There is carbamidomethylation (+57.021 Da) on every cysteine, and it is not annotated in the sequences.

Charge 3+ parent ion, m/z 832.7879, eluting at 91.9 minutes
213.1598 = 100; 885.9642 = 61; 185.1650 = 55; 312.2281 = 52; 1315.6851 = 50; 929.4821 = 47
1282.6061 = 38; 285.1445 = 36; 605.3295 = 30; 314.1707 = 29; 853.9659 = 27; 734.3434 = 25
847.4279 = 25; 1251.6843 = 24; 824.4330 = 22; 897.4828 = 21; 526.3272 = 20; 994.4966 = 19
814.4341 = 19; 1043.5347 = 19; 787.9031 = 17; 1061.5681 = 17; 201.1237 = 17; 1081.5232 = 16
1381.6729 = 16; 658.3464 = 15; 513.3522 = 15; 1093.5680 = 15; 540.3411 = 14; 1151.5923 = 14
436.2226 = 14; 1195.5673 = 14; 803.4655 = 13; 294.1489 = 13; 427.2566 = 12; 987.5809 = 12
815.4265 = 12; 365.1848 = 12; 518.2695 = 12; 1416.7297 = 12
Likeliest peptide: LVVVDISPVGTTPGSHIGAFIAAM[+15.9949]K (prob. 99%)
Modifications: oxidation on M24
Chemical formula: C113H186N28O33S
Backbone bonds with an ion: 13 of 24
Protein: sn-1-specific diacylglycerol lipase ABHD11 (Abhd11, Q8K4F5)
Assigned peaks: y2 at 294.1489, y3 at 365.1848, y4 at 436.2226, y8 at 824.4330, y13 at 1315.6851, y13++ at 658.3464, y14 at 1416.7297, y16++ at 787.9031, y18++ at 885.9642, y19++ at 929.4821, y21++ at 1043.5347, b2 at 213.1598, b3 at 312.2281, b5 at 526.3272, y13-CH4SO at 1251.6843, y18-CH4SO++ at 853.9659, y19-CH4SO++ at 897.4828, a2 at 185.1650, int. IS at 201.1237, int. VVD at 314.1707, int. VVDI at 427.2566

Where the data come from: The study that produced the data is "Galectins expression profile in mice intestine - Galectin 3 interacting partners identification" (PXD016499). The sample under study is from Mus musculus. Recorded for this sample: strain: C57BL/6; material: jejunum enterocytes. Enzyme: trypsin. The experiment used HCD for fragmentation.